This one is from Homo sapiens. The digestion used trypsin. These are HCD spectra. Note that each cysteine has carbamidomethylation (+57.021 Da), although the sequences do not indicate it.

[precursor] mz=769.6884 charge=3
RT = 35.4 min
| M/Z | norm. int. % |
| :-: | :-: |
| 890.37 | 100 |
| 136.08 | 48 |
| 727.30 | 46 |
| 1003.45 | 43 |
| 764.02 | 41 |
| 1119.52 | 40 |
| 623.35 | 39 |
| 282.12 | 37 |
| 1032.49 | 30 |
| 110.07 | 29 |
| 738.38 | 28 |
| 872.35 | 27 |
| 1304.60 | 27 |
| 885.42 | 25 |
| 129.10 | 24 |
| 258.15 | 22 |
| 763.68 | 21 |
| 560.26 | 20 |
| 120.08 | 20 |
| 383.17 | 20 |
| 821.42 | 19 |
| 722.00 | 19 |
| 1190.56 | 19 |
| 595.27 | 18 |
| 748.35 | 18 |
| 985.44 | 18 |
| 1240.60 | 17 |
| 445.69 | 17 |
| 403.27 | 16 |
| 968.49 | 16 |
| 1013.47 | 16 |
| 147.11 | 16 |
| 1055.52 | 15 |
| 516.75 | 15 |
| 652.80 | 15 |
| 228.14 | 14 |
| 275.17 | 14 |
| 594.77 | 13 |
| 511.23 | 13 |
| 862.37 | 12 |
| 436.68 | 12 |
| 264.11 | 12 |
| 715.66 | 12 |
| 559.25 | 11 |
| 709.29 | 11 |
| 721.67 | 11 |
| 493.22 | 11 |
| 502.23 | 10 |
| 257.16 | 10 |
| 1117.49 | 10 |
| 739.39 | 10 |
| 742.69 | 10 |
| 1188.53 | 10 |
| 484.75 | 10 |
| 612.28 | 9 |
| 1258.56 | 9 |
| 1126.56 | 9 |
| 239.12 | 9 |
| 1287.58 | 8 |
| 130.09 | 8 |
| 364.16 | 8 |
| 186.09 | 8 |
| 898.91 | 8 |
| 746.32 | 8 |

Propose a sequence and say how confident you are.
SGHTQTDYINASFM[Oxidation]DGYKQK
ID confidence: almost certain

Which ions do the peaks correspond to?
110.07: imm(H); 120.08: imm(F); 129.10: y1-H2O; 130.09: y1-NH3; 136.08: imm(Y); 147.11: y1; 186.09: internal NA; 228.14: internal IN; 239.12: internal HT; 257.16: y2-H2O; 258.15: y2-NH3; 264.11: b3-H2O; 275.17: y2; 282.12: b3; 364.16: b7++; 383.17: b4; 403.27: y3; 436.68: b8-H2O++; 445.69: b8++; 484.75: y8-CH4SO++; 493.22: b5-H2O; 502.23: b9++; 511.23: b5; 516.75: y8++; 559.25: b10++; 560.26: y9++; 594.77: b11++; 595.27: b11++ isotope; 612.28: b6; 623.35: y5; 652.80: y11++; 721.67: y18+++; 722.00: y18+++ isotope; 727.30: b7; 738.38: y6; 748.35: p-CH4SO+++; 763.68: p-H2O+++; 764.02: p-NH3+++; 821.42: y7-CH4SO; 862.37: a8; 872.35: b8-H2O; 885.42: y7; 890.37: b8; 898.91: y15++; 968.49: y8-CH4SO; 985.44: b9-H2O; 1003.45: b9; 1013.47: y17++; 1032.49: y8; 1055.52: y9-CH4SO; 1117.49: b10; 1119.52: y9; 1126.56: y10-CH4SO; 1188.53: b11; 1190.56: y10; 1240.60: y11-CH4SO; 1287.58: y11-NH3; 1304.60: y11